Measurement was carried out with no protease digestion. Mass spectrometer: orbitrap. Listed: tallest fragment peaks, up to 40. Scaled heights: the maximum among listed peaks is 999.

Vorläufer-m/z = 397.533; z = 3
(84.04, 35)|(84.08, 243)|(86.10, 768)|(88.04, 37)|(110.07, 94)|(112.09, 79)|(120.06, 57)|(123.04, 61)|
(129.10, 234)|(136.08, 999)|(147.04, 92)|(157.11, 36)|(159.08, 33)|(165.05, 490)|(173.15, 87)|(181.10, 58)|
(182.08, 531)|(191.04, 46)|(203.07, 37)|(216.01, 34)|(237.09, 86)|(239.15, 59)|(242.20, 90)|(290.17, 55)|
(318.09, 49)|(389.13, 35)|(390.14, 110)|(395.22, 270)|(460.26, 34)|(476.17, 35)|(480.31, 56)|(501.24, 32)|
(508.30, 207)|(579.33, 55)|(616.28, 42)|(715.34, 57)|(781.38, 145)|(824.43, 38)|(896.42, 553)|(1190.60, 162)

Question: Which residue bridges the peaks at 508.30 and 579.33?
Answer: Gap 71.03: alanine (A), residue mass 71.04.

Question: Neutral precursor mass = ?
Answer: 1189.577 Da; that is (m/z − 1.00728) times 3.

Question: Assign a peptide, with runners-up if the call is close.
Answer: RTHLASDDLY
Match confidence: 99%

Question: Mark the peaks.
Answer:
mz,ion
182.08,y1
395.22,b3
508.30,b4
579.33,b5
290.17,b5++
896.42,b8
480.31,a4
159.08,int(AS)
203.07,int(SD)
318.09,int(SDD)
389.13,int(ASDD)
86.10,immonium L/I
88.04,immonium D
110.07,immonium H
112.09,immonium R-NH3
136.08,immonium Y

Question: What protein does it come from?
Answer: Ribosome production factor 2 homolog (RPF2, Q9H7B2), residues 227 to 236.

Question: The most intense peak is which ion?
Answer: m/z 136.08, ion immonium Y, the immonium ion of tyrosine.

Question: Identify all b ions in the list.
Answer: b3, b4, b5 and b8.